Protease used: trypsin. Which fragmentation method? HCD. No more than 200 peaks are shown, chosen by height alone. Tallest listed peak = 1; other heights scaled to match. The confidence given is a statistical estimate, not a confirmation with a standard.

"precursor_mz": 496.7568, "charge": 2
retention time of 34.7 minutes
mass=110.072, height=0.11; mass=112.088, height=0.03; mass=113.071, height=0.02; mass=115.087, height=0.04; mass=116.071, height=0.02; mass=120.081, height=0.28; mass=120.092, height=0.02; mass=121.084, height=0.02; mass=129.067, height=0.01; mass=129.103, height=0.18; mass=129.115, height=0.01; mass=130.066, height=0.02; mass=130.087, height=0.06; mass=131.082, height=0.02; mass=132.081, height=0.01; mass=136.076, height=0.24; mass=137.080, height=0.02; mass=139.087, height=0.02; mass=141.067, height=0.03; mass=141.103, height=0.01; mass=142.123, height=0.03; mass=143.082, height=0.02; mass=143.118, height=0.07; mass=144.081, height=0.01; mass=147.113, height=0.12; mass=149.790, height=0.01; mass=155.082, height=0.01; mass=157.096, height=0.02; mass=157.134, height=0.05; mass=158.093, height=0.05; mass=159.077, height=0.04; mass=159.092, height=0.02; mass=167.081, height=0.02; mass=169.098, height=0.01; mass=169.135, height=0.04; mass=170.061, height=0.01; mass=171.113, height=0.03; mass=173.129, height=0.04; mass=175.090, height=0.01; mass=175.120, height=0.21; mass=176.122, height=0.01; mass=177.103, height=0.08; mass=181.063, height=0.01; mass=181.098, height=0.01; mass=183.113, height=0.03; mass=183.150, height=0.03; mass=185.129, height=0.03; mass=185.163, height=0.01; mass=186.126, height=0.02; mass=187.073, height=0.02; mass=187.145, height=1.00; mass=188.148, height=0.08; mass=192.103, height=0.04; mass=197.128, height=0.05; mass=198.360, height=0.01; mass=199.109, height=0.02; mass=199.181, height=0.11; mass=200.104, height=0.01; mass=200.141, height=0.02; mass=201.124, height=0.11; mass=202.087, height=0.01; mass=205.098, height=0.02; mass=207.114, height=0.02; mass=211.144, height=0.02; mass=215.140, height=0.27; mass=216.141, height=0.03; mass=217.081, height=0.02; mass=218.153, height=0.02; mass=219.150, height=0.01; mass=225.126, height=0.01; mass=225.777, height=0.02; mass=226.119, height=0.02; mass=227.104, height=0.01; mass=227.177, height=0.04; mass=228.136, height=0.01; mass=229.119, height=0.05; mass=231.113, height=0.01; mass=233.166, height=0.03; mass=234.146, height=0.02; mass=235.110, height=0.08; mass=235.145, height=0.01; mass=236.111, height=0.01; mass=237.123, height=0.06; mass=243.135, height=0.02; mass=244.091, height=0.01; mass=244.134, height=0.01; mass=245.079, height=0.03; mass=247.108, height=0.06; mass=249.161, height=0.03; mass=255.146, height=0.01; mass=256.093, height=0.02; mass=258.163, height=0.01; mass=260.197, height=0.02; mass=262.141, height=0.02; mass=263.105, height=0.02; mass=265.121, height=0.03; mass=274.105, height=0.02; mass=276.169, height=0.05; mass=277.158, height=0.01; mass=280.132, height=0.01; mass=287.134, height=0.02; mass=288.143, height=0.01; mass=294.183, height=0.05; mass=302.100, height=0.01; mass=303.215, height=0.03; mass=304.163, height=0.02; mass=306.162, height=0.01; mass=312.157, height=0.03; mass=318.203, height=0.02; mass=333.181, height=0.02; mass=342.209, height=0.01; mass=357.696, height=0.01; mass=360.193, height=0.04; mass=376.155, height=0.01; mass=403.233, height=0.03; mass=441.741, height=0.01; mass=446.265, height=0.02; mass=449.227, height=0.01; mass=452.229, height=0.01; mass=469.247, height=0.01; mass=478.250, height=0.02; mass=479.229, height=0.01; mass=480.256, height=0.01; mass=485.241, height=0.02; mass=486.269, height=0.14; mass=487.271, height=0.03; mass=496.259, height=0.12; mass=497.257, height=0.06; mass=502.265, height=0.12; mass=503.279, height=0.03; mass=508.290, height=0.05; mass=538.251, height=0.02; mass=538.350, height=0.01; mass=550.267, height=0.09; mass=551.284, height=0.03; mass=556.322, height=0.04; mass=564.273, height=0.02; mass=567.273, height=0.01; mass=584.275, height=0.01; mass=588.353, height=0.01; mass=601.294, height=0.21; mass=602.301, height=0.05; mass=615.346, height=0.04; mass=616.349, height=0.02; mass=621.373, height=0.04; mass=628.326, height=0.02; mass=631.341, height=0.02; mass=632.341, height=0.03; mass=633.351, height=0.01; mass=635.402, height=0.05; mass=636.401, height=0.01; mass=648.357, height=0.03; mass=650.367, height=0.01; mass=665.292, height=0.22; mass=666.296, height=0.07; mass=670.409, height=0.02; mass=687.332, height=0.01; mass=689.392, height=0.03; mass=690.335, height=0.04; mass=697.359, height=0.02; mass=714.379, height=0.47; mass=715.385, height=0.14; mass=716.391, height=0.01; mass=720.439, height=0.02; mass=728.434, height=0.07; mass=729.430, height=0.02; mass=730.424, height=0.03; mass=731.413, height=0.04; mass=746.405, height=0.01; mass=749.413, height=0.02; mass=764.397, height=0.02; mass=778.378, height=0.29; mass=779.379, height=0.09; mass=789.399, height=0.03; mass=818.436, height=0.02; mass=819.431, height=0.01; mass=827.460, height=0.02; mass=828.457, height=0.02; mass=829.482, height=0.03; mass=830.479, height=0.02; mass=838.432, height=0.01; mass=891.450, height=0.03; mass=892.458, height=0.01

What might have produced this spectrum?
TLLDM[Oxidation]VER
How sure: 99%
Other possibilities: nothing close

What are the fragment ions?
112.088	immonium R-NH3
129.115	immonium R
158.093	y1-NH3
175.120	y1
176.122	y1 M+1
187.145	a2
188.148	a2 M+1
197.128	b2-H2O
215.140	b2
216.141	b2 M+1
287.134	y2-NH3
304.163	y2
376.155	int(LDM[Oxidation])
403.233	y3
486.269	y4-CH4SO
487.271	y4-CH4SO M+1
550.267	y4
601.294	y5-CH4SO
602.301	y5-CH4SO M+1
665.292	y5
666.296	y5 M+1
714.379	y6-CH4SO
715.385	y6-CH4SO M+1
716.391	y6-CH4SO M+2
778.378	y6
779.379	y6 M+1
827.460	y7-CH4SO
828.457	y7-CH4SO M+1

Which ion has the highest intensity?
m/z 187.145 is assigned as a2, that is, the first 2 residues (TL), charge 1+, minus CO.